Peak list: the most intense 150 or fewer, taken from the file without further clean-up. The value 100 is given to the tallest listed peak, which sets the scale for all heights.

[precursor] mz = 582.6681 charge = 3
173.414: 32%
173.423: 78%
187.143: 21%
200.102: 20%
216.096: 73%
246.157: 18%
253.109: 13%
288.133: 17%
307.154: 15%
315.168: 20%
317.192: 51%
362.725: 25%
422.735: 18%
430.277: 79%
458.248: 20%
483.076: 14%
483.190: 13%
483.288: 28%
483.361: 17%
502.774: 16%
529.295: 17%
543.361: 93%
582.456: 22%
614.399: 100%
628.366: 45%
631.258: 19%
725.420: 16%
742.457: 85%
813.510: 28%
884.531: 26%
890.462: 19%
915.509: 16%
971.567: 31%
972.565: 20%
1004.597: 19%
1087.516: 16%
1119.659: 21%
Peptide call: TNVTLVFSAAQALLAAR (0.99)
Modified residues: none | Molecular formula: C78H132N22O23 | Calculated monoisotopic mass: 1744.9836 Da | Error: -0.6 ppm | Explained intensity: 59% | Bond coverage: 12 of 16 | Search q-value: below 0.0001 | Protein's organism: [Clostridium] asparagiforme | Residues whose order the peaks leave open: T1-N2, T4-L5, A16-R17
Annotated peaks:
* 200.10 = internal-AQ
* 216.10 = b2
* 246.16 = y2
* 315.17 = b3
* 317.19 = y3
* 430.28 = y4
* 529.30 = b5
* 543.36 = y5
* 614.40 = y6
* 628.37 = b6
* 725.42 = y7-NH3
* 742.46 = y7
* 884.53 = y9
* 971.57 = y10
* 972.57 = y10 iso1

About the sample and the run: Sample conditions: material: cell lysate; treatment: vehicle (DMSO); time: 4 h. Proteolytic enzyme: trypsin. The instrument used was Orbitrap Fusion.